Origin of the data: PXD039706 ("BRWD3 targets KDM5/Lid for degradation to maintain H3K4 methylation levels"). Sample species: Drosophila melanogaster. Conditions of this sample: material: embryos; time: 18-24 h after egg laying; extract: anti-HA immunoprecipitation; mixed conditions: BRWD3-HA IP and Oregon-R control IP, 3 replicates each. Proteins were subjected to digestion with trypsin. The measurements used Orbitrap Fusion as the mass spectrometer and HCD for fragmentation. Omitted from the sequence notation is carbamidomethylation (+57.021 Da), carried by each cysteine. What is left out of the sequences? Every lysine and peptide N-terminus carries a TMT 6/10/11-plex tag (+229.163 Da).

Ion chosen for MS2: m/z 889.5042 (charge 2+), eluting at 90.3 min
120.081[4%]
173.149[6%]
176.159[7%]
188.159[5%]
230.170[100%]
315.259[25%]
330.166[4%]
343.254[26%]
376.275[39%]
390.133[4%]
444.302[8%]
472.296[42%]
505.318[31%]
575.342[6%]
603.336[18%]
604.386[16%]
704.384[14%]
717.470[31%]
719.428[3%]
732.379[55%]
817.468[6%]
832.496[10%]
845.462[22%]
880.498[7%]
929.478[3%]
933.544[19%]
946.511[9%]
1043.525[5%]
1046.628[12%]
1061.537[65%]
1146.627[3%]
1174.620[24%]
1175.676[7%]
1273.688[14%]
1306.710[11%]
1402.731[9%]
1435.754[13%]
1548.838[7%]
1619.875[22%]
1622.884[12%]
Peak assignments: 376.275 [y1] | 505.318 [y2] | 604.386 [y3] | 717.470 [y4] | 832.496 [y5] | 933.544 [y6] | 1046.628 [y7] | 1175.676 [y8] | 1306.710 [y9] | 1435.754 [y10] | 343.254 [b1] | 472.296 [b2] | 603.336 [b3] | 732.379 [b4] | 845.462 [b5] | 946.511 [b6] | 1061.537 [b7] | 1174.620 [b8] | 1273.688 [b9] | 1402.731 [b10] | 1043.525 [b7-H2O] | 315.259 [a1] | 444.302 [a2] | 575.342 [a3] | 704.384 [a4] | 817.468 [a5] | 1146.627 [a8] | 880.498 [precursor-H2O²⁺] | 330.166 [internal ITD] | 390.133 [internal EME] | 230.170 [cleaved tag]
Leading candidate: IEMEITDLVEK
Match confidence: near certain
PTMs: only the fixed ones; Formula: C73[13C]8H138N14[15N]2O25S; Cleavages seen: 10 of 10; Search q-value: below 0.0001; Order not fixed by the main ion series: none